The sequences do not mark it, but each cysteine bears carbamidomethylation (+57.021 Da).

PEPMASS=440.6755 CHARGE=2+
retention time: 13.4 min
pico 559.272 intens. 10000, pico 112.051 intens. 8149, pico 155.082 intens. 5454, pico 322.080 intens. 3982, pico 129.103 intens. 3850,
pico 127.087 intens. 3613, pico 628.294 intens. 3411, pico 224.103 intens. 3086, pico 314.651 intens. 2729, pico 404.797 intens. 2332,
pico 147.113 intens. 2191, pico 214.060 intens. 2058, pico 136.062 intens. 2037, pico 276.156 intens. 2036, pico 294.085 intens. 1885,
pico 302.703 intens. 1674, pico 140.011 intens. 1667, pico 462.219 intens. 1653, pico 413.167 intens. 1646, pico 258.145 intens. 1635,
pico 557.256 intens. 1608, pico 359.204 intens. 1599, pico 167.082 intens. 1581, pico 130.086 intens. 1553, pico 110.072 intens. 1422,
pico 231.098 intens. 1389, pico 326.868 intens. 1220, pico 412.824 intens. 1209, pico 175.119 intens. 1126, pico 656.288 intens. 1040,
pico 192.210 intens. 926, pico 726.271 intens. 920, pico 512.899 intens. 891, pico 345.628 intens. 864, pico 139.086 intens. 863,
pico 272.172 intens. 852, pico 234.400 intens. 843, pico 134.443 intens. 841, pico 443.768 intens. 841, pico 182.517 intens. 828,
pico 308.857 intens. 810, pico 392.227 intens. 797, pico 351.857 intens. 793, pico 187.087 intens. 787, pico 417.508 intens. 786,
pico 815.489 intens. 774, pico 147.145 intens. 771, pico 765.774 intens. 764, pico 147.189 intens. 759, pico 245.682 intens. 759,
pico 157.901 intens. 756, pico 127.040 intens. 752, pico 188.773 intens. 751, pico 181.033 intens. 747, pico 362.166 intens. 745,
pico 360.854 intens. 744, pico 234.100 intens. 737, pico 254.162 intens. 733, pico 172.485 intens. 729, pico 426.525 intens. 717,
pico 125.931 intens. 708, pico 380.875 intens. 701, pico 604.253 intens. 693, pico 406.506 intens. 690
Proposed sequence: GPS(ph)PGEEK (high)
Mods: phosphorylation on S3
Theoretical neutral mass: 879.3375 Da
Precursor error: -1.2 ppm
Explained intensity: 47%
Bond coverage: 5 of 7
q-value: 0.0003
Protein's organism: Homo sapiens
Measured neutral mass: 879.336 Da
Fragment matches: 147.113 (y1), 276.156 (y2), 462.219 (y4), 559.272 (y5), 726.271 (y6), 155.082 (b2), 322.080 (b3), 129.103 (y1-H2O), 130.086 (y1-NH3), 258.145 (y2-H2O), 628.294 (y6-H3PO4), 314.651 (y6-H3PO4++), 224.103 (b3-H3PO4), 127.087 (a2), 294.085 (a3), 413.167 (PGEE internal)

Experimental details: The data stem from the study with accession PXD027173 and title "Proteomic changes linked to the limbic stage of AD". Origin (species): Homo sapiens. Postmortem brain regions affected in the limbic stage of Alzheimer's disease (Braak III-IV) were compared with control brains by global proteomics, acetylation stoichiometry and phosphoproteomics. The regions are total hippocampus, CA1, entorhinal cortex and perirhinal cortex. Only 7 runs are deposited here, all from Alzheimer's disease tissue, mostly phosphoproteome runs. Proteolytic enzyme: trypsin. Peptides were fragmented with HCD and the spectra were recorded on Q Exactive HF.